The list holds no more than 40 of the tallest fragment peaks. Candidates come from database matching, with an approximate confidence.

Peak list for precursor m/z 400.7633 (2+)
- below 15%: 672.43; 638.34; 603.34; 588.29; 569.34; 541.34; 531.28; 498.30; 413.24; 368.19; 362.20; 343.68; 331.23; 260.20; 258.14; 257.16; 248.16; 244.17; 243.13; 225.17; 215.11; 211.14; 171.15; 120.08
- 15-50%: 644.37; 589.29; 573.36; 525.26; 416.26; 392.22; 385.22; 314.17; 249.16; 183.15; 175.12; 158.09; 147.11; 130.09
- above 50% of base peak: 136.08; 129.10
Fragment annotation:
129.10,y1-H2O
130.09,y1-NH3
147.11,y1
211.14,b2-NH3
260.20,y2
331.23,y3
541.34,b5
573.36,y5
672.43,y6
Rank 1: KVLEALK, almost certain
Modifications: none | Formula: C37H69N9O10 | Cleavages seen: 5 of 6 | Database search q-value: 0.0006 | Precursor neutral mass: 799.512 Da

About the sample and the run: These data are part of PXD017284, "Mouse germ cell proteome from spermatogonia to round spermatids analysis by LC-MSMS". Source organism: Mus musculus. Experimental condition: material: male germ cells; fraction: fraction 3. Proteins were cut into peptides with trypsin. The fragmentation method was HCD, and the measurements were made on Q Exactive HF.